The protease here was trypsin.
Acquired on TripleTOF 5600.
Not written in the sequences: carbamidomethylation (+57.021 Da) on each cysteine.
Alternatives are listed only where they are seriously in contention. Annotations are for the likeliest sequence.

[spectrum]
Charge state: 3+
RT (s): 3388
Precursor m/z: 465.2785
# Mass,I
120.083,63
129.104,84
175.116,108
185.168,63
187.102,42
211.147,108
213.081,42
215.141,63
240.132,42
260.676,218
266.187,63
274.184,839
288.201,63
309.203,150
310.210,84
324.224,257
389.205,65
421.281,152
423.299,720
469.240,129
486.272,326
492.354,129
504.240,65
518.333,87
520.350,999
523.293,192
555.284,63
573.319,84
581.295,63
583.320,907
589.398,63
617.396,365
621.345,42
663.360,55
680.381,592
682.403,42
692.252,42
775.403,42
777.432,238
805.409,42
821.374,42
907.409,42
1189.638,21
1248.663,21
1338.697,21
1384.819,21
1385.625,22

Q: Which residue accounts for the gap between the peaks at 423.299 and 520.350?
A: The interval measures 97.051 and matches proline (P), residue mass 97.053.

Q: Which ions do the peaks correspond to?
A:
175.116  y1 +R
274.184  y2 +V
486.272  y4 +PD
583.320  y5 +P
680.381  y6 +P
777.432  y7 +P
310.210  b3 +VPL
423.299  b4 +L
520.350  b5 +P
617.396  b6 +P
469.240  y4-NH3
492.354  a5
421.281  int PLLP
518.333  int PLLPP

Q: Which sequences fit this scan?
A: VPLLPPPPPPDVR
Reliability: 99%

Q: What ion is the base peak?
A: The peak at m/z 520.350 belongs to b5, i.e. the first 5 residues (VPLLP), charge 1+.

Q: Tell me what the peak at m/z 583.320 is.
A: Ion: y5. m/z: 583.320. Corresponds to the last 5 residues (PPDVR), charge 1+.

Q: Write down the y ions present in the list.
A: y1, y2, y4, y5, y6 and y7.

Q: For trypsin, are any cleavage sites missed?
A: It has none.